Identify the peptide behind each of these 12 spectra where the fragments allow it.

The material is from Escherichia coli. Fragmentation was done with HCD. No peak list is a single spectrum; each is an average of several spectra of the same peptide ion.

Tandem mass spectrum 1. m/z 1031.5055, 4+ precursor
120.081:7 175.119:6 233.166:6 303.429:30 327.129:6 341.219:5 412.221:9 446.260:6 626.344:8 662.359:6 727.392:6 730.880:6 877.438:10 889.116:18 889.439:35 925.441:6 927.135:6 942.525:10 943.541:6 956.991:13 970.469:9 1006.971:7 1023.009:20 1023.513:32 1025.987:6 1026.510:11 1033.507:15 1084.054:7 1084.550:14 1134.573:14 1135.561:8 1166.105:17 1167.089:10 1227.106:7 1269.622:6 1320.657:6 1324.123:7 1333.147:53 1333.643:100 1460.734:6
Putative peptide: PTNVTLTSGATWN(+0.98)IPDN(+0.98)ATVQSVVDDLSHAGQIHFTSAR - fairly high, 85%
Explained intensity: 45% | Cleavages seen: 10 of 38 | Residues whose order the peaks leave open: P1-V4, T5-L6, S8-N13, P15-A18, V20-Q21, S22-V23, V24-A38
Annotated peaks: imm(F) 120.081, y1 175.119, b4 412.221, b6 626.344, b7 727.392, y16²⁺ 877.438, y25³⁺ 889.439, b10-NH3 925.441, y26³⁺ 927.135, y18²⁺ 970.469, y19-NH3²⁺ 1025.987, b11-NH3 1026.510, y20²⁺ 1084.054, y20²⁺ iso1 1084.550, y21²⁺ 1134.573, y25²⁺ 1333.643

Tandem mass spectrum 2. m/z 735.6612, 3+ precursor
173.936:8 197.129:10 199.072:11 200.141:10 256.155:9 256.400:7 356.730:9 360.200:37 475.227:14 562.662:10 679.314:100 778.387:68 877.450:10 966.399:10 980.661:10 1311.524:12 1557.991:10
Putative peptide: QN(+0.98)GSETHEVESEVVGFN(+0.98)GQR - fairly high, 90%
Explained intensity: 66% | Cleavages seen: 5 of 19 | Protein's organism: Escherichia coli | Residues whose order the peaks leave open: Q1-E12, G15-F16, G18-R20
Annotated peaks: y3 360.200, y4 475.227, y6 679.314, y7 778.387, y8 877.450

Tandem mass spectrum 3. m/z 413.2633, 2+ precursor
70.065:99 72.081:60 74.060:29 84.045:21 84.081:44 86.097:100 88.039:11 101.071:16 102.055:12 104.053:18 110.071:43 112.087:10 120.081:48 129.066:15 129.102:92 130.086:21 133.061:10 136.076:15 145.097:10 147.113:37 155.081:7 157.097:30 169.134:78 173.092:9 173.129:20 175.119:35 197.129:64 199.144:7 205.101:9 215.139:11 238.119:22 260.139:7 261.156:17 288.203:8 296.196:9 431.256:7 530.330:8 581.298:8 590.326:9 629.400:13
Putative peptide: PVVVAVNK - high, 99%
Explained intensity: 50% | Cleavages seen: 4 of 7 | Protein's organism: Escherichia coli | Residues whose order the peaks leave open: P1-V2, V4-V6
Annotated peaks: imm(P) 70.065, imm(V) 72.081, imm(K-NH3) 84.081, y1-H2O 129.102, y1-NH3 130.086, y1 147.113, a2 169.134, b2 197.129, y2 261.156, b3 296.196, y5 530.330, y6 629.400

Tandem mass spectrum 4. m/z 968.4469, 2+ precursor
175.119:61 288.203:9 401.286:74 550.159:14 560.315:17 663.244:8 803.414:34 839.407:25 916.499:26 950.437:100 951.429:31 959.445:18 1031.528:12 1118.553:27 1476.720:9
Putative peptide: QAMEDN(+0.98)KSDIGWGSQIR - high, 99%
Explained intensity: 44% | Cleavages seen: 7 of 16 | Protein's organism: Escherichia coli | Residues whose order the peaks leave open: Q1-K7, G11-W12, G13-Q15
Annotated peaks: y1 175.119, y2 288.203, y5 560.315, y7 803.414, y8 916.499, precursor-H2O²⁺ 959.445, y9 1031.528, y10 1118.553

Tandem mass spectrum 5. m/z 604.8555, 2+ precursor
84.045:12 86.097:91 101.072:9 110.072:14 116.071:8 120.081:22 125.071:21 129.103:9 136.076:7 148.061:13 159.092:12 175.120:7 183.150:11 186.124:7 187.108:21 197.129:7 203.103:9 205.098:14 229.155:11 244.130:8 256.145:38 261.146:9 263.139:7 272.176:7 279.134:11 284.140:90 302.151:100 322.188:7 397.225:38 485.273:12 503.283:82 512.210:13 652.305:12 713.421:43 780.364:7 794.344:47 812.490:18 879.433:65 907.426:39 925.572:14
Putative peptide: PWIVPIPGTTK - fairly high, 90%
Explained intensity: 48% | Cleavages seen: 4 of 10 | Residues whose order the peaks leave open: P1-W2, P5-I6, P7-K11
Annotated peaks: imm(L/I) 86.097, y1-H2O 129.103, imm(W) 159.092, int. VP 197.129, int. TT 203.103, a2 256.145, b2 284.140, b3 397.225, y5-H2O 485.273, y5 503.283, y7 713.421, y8 812.490, y9 925.572

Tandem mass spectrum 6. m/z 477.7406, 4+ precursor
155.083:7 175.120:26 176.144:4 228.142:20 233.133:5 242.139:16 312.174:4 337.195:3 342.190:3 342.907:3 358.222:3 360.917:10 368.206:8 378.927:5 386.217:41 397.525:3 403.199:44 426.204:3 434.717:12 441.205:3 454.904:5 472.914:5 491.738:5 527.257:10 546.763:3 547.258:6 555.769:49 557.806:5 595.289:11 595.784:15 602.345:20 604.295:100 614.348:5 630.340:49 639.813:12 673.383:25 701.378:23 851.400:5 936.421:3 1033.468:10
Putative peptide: RAGTPFAPGANPMHGRDR - high, 99%
Explained intensity: 85% | Cleavages seen: 9 of 17 | Protein's organism: Escherichia coli | Residues whose order the peaks leave open: R1-T4, P12-D17
Annotated peaks: int. PG 155.083, y1 175.120, b5-H2O²⁺ 233.133, b5²⁺ 242.139, b7-H2O²⁺ 342.190, a4 358.222, b4-H2O 368.206, b4 386.217, y11³⁺ 403.199, y7-NH3²⁺ 426.204, y7²⁺ 434.717, y8²⁺ 491.738, y9²⁺ 527.257, y10-H2O²⁺ 546.763, y10-NH3²⁺ 547.258, y10²⁺ 555.769, y11-H2O²⁺ 595.289, y11-NH3²⁺ 595.784, a6 602.345, y11²⁺ 604.295, b6 630.340, y12²⁺ 639.813, a7 673.383, b7 701.378, y7-NH3 851.400

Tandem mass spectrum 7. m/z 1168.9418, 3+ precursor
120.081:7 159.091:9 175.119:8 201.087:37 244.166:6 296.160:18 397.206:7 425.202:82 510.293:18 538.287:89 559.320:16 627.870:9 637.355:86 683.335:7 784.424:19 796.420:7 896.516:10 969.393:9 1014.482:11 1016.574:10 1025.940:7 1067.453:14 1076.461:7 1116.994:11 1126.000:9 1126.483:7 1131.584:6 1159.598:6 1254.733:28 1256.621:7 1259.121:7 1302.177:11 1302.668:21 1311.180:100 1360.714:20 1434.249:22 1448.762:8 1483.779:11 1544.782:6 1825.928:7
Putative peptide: Q(-17.03)IAEIVFVPTGEN(+0.98)LAIIEHTDVDESLKGQGIGK - fairly high, 90%
Explained intensity: 53% | Cleavages seen: 8 of 32 | Protein's organism: Escherichia coli | Residues whose order the peaks leave open: Q1-A3, V8-I16, I17-D23, E24-K27, G28-K33
Annotated peaks: imm(F) 120.081, int. AE 201.087, b3 296.160, a4 397.206, b4 425.202, a5 510.293, b5 538.287, y6 559.320, b6 637.355, b7 784.424, y10 1016.574, y25-H2O²⁺ 1302.668, y17 1825.928

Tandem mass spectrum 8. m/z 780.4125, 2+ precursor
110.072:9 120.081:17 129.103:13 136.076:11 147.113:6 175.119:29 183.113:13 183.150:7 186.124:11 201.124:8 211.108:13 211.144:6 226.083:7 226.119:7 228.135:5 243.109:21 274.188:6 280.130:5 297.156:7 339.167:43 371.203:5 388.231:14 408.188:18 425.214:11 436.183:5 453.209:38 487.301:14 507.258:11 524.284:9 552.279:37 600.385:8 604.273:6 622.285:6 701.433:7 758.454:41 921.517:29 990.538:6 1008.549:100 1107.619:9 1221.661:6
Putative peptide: Q(-17.03)VQNVSYGTIVNVR - high, 99%
Explained intensity: 78% | Cleavages seen: 12 of 13 | Protein's organism: Escherichia coli | Residues whose order the peaks leave open: Q1-V2
Annotated peaks: imm(Y) 136.076, y1 175.119, a2 183.113, b2 211.108, int. VQ 228.135, int. QN 243.109, y2 274.188, b3 339.167, y3-NH3 371.203, y3 388.231, a4 425.214, b4-NH3 436.183, b4 453.209, y4 487.301, a5 524.284, b5 552.279, y5 600.385, b6-NH3 622.285, y6 701.433, y7 758.454, y8 921.517, y9-H2O 990.538, y9 1008.549, y10 1107.619, y11 1221.661

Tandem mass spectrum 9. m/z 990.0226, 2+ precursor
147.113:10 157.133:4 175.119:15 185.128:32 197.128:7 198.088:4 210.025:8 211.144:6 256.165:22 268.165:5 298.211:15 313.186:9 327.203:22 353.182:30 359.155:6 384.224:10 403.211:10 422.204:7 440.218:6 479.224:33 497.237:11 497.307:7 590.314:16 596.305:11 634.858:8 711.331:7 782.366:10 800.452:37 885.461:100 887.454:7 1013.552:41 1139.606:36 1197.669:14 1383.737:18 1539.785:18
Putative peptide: Q(-17.03)IQSGVDAAIKPGNTLPMR - high, 99%
Explained intensity: 66% | Cleavages seen: 10 of 18 | Protein's organism: Escherichia coli | Residues whose order the peaks leave open: Q1-Q3, A9-I10, P12-L16, P17-M18
Annotated peaks: int. AI-CO 157.133, y1 175.119, int. AI 185.128, a2 197.128, int. LP 211.144, int. AAI 256.165, b3 353.182, int. SGVD 359.155, y3 403.211, b4-H2O 422.204, b4 440.218, b5-H2O 479.224, b5 497.237, b6 596.305, y12²⁺ 634.858, b7 711.331, b8 782.366, y8 885.461, y9 1013.552, y11 1197.669, y13 1383.737

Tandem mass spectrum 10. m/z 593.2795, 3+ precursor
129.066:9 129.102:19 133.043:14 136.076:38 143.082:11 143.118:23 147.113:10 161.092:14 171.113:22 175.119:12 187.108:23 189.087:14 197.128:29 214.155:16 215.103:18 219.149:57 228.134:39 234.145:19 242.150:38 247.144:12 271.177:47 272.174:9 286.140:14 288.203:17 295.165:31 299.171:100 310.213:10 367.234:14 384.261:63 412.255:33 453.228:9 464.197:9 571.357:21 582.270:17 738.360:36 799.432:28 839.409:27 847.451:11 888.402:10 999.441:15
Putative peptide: QIYEDQLSSLHN(+0.98)DSK - fairly high, 90%
Explained intensity: 17% | Cleavages seen: 5 of 14 | Protein's organism: Escherichia coli | Residues whose order the peaks leave open: Q1-I2, Y3-L7, S8-H11, N12-D13
Annotated peaks: y1-H2O 129.102, imm(Y) 136.076, y1 147.113, a2 214.155, y2 234.145, b2 242.150, y4 464.197, y8 888.402

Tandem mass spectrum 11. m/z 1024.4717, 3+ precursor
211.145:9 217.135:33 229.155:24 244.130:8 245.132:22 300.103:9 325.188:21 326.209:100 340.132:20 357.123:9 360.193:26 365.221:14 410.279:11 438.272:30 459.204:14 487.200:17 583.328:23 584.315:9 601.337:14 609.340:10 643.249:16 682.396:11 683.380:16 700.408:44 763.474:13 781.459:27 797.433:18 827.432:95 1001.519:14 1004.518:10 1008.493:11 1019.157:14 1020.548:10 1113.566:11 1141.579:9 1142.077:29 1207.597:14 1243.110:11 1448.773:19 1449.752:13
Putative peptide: Q(-17.03)GMGSQAM(+15.99)GPISVMESEHDEAGELLEVIK - low, 50%; alternatively Q(-17.03)GMGSQAMGPISVM(+15.99)ESEHDEAGELLEVIK - very low, 10%
Annotated peaks, taking the likeliest candidate: b3 300.103, b4 357.123, b7 643.249, y21²⁺ 1141.579

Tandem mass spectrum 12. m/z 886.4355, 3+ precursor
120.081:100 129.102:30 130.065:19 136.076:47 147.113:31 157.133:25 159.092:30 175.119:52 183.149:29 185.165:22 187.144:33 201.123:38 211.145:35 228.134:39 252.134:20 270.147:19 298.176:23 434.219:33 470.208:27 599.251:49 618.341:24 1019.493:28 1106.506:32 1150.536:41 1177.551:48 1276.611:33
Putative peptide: Q(-17.03)MLNEGIVPTAMLVANDQMALGAMR - fairly high, 90%
Explained intensity: 40% | Cleavages seen: 8 of 24 | Protein's organism: Escherichia coli | Residues whose order the peaks leave open: Q1-N4, G6-L13, N16-M19, A20-L21, G22-M24
Annotated peaks: y1 175.119, int. PTA-H2O 252.134, int. PTA 270.147, int. VPT 298.176, y4 434.219, b4 470.208, b5 599.251, y6 618.341, y10 1106.506, y11 1177.551, y12 1276.611